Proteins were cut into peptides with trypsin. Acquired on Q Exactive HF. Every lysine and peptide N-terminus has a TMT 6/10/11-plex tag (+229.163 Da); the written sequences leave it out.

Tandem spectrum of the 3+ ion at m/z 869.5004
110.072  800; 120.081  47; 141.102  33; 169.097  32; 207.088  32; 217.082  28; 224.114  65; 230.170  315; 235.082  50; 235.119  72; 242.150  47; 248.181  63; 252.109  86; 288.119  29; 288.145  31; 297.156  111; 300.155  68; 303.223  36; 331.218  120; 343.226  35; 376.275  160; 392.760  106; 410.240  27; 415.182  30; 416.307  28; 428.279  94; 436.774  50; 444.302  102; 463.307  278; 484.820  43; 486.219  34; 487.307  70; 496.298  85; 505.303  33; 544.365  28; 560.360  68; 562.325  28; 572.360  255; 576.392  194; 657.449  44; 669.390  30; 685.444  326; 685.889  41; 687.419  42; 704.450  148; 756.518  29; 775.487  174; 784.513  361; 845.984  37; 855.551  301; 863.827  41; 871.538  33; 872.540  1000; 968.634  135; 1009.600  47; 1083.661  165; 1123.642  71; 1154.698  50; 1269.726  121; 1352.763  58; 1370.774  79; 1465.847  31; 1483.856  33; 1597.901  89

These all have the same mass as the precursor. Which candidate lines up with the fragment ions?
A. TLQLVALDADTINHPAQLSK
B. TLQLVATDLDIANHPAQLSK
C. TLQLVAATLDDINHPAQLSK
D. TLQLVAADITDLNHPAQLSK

The answer is A.

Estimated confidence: secure, 99%
Fragment assignments:
376.28 y(1)
463.31 y(2)
576.39 y(3)
704.45 y(4)
775.49 y(5)
872.54 y(6)
436.77 y(6)++
1009.60 y(7)
505.30 y(7)++
1123.64 y(8)
562.33 y(8)++
669.39 y(10)++
331.22 b(1)
444.30 b(2)
572.36 b(3)
685.44 b(4)
784.51 b(5)
855.55 b(6)
968.63 b(7)
1083.66 b(8)
1154.70 b(9)
1269.73 b(10)
1370.77 b(11)
1483.86 b(12)
1597.90 b(13)
687.42 y(4)-NH3
496.30 y(7)-H2O++
1352.76 b(11)-H2O
1465.85 b(12)-H2O
303.22 a(1)
416.31 a(2)
544.37 a(3)
657.45 a(4)
756.52 a(5)
863.83 parent-NH3+++
141.10 int PA-CO
169.10 int PA
217.08 int DT
224.11 int NH-CO
235.12 int HP
242.15 int LQ
252.11 int NH
288.12 int ADT
297.16 int PAQ
300.16 int ALD
410.24 int PAQL
415.18 int LDAD
110.07 immonium H
230.17 cleaved tag